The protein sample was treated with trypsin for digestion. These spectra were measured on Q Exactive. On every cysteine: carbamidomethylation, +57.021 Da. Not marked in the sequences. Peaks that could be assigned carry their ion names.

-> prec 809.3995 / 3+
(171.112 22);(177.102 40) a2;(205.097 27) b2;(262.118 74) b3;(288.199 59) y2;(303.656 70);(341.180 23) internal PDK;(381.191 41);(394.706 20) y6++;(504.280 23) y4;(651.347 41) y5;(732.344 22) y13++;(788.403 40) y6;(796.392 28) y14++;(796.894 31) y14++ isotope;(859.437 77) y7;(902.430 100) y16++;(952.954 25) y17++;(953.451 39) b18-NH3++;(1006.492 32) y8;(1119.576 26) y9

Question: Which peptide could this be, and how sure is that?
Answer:
#1 GFGFITPDKGGDDLFAHFSEIR [0.99]